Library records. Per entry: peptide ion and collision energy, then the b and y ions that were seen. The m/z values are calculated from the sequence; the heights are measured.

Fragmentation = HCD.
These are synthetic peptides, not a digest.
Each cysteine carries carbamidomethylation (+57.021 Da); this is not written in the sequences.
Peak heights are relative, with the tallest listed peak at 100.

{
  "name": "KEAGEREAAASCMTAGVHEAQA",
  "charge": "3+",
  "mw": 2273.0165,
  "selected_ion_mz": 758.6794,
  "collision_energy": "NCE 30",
  "peakList": [[218.11, 29, "y2"], [258.14, 27, "b2"], [329.18, 55, "b3"], [386.20, 16, "b4"], [436.22, 20, "b8 2+"], [471.74, 36, "b9 2+"], [507.25, 57, "b10 2+"], [550.77, 26, "b11 2+"], [555.25, 51, "y5"], [630.79, 62, "b12 2+"], [654.32, 100, "y6"], [696.31, 26, "b13 2+"], [711.34, 28, "y7"], [737.82, 30, "y15 2+"], [746.83, 28, "b14 2+"], [782.38, 61, "y8"], [810.86, 58, "b16 2+"], [860.39, 39, "b17 2+"], [883.43, 56, "y9"], [928.92, 20, "b18 2+"], [973.43, 31, "y19 2+"], [993.44, 32, "b19 2+"], [1014.47, 38, "y10"], [1028.96, 38, "b20 2+"], [1073.47, 83, "y21 2+"]]
}

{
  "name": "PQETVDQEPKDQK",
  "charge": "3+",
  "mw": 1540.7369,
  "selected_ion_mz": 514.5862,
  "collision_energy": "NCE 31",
  "peakList": [[147.11, 27, "y1"], [226.12, 83, "b2"], [275.17, 68, "y2"], [308.18, 45, "y5 2+"], [355.16, 33, "b3"], [390.20, 11, "y3"], [436.73, 21, "y7 2+"], [456.21, 23, "b4"], [494.24, 21, "y8 2+"], [543.77, 10, "y9 2+"], [555.28, 25, "b5"], [594.30, 23, "y10 2+"], [615.35, 79, "y5"], [634.29, 100, "b11 2+"], [658.82, 51, "y11 2+"], [670.30, 36, "b6"], [698.32, 8, "b12 2+"], [722.85, 27, "y12 2+"], [744.39, 14, "y6"], [798.36, 18, "b7"], [872.45, 13, "y7"], [927.41, 11, "b8"], [987.47, 12, "y8"]]
}

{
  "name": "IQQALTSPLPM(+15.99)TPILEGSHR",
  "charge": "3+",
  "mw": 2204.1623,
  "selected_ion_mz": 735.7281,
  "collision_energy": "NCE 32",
  "peakList": [[175.12, 8, "y1"], [242.15, 41, "b2"], [312.18, 3, "y2"], [349.68, 1, "y6 2+"], [370.21, 18, "b3"], [406.22, 1, "y7 2+"], [441.25, 17, "b4"], [454.75, 13, "y8 2+"], [456.23, 19, "y4"], [505.27, 3, "y9 2+"], [554.33, 7, "b5"], [578.79, 3, "y10 2+"], [585.27, 14, "y5"], [627.32, 100, "y11 2+"], [655.38, 2, "b6"], [683.86, 3, "y12 2+"], [698.36, 21, "y6"], [732.39, 22, "y13 2+"], [742.41, 4, "b7"], [775.90, 13, "y14 2+"], [811.44, 5, "y7"], [826.43, 4, "y15 2+"], [839.46, 3, "b8"], [882.97, 3, "y16 2+"], [908.49, 66, "y8"], [918.49, 3, "y17 2+"], [952.55, 3, "b9"], [982.52, 3, "y18 2+"], [1009.54, 23, "y9"], [1156.58, 4, "y10"], [1196.63, 1, "b11"], [1253.63, 37, "y11"], [1366.71, 2, "y12"], [1463.77, 7, "y13"], [1550.80, 1, "y14"], [1651.85, 1, "y15"]]
}

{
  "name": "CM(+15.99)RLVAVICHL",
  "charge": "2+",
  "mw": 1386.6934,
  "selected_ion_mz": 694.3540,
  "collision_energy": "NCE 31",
  "peakList": [[269.16, 100, "y2"], [308.07, 2, "b2"], [374.19, 8, "b6 2+"], [423.72, 12, "b7 2+"], [429.19, 60, "y3"], [464.17, 3, "b3"], [480.26, 9, "b8 2+"], [542.28, 20, "y4"], [628.81, 24, "b10 2+"], [641.34, 9, "y5"], [676.33, 10, "b5"], [712.38, 10, "y6"], [747.36, 13, "b6"], [811.45, 3, "y7"], [846.43, 42, "b7"], [959.52, 59, "b8"], [1119.55, 60, "b9"]]
}

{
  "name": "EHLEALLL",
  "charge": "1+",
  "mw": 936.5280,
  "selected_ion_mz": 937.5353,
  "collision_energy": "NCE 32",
  "peakList": [[245.19, 2, "y2"], [267.11, 100, "b2"], [380.19, 83, "b3"], [509.24, 43, "b4"], [580.27, 93, "b5"], [693.36, 69, "b6"], [806.44, 15, "b7"]]
}

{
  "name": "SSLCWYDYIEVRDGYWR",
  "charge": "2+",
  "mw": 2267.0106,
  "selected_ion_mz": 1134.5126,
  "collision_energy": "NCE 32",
  "peakList": [[175.07, 2, "b2"], [175.12, 20, "y1"], [288.16, 3, "b3"], [361.20, 3, "y2"], [448.19, 7, "b4"], [540.76, 2, "y8 2+"], [581.28, 62, "y4"], [597.31, 3, "y9 2+"], [634.27, 3, "b5"], [678.84, 100, "y10 2+"], [696.31, 7, "y5"], [736.35, 5, "y11 2+"], [817.88, 3, "y12 2+"], [852.41, 2, "y6"], [910.92, 6, "y13 2+"], [912.36, 5, "b7"], [951.48, 9, "y7"], [990.94, 3, "y14 2+"], [1047.46, 3, "b16 2+"], [1047.48, 3, "y15 2+"], [1075.42, 2, "b8"], [1080.52, 4, "y8"], [1356.67, 6, "y10"], [1572.72, 2, "b12"], [1687.74, 18, "b13"]]
}